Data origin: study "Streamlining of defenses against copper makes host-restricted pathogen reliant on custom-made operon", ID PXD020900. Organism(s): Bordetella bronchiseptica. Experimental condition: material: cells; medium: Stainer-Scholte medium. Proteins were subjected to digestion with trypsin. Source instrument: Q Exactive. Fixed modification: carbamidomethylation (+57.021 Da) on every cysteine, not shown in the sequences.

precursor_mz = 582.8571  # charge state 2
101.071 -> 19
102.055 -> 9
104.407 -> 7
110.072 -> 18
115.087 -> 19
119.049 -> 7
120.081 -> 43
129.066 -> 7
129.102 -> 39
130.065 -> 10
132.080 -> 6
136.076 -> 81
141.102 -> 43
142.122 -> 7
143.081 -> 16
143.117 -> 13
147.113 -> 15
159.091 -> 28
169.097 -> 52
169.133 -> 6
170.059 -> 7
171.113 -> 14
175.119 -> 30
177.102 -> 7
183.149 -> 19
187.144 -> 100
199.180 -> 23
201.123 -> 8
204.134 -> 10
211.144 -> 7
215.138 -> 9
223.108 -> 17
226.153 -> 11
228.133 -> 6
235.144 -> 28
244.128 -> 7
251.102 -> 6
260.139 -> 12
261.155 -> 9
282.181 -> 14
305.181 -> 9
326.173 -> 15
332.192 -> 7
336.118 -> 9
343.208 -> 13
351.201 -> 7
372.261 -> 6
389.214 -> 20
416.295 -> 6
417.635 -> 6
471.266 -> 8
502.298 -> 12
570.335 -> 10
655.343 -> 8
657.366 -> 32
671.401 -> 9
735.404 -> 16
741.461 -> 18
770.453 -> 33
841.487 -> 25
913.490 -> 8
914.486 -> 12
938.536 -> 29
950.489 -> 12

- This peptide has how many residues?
  It has 11 residues.

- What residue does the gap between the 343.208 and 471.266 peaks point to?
  The spacing of 128.058 matches glutamine (Q), whose residue mass is 128.059.

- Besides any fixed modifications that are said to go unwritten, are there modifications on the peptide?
  No modifications to list.

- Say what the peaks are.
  [(175.119, "y1"), (343.208, "y3"), (471.266, "y4"), (570.335, "y5"), (657.366, "y6"), (770.453, "y7"), (841.487, "y8"), (938.536, "y9"), (199.180, "a2"), (101.071, "Q immonium")]

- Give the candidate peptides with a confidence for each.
  ILPALSVQPAR
Est. probability: 0.99
Probably mixed in: TIGDYIIGAGGK (2+), giving y1 147.113, y2 204.134, b2 215.138, y3 261.155, y4 332.192, y5 389.214, y6 502.298, y10 950.489